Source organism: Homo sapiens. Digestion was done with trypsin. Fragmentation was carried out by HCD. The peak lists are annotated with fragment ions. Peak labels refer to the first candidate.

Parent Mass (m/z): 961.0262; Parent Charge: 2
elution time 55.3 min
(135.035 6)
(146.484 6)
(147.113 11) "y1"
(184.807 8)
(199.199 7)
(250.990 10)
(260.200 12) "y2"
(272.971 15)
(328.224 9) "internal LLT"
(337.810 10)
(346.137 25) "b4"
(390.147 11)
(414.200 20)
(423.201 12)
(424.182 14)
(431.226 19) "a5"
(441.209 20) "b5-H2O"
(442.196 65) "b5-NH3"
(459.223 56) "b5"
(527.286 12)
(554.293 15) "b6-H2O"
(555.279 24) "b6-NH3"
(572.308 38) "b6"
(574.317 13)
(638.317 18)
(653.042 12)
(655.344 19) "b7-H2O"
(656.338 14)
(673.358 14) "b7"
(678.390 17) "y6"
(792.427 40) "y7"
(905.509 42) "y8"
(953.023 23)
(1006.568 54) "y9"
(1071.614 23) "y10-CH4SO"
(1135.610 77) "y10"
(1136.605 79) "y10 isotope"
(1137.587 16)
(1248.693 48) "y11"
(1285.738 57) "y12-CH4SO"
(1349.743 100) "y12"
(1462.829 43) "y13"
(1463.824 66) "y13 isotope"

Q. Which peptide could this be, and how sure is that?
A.
1. SSGNLLTIETLNGTM(+15.99)ILK - 99%

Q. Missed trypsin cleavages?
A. No missed sites.

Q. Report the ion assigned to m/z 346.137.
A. The peak at m/z 346.137 is assigned to b4, which represents the first 4 residues (SSGN), charge 1+.

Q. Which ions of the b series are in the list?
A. b4, b5, b6 and b7.

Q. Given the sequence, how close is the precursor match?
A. The error is +7.3 ppm relative to the theoretical m/z of 961.0192.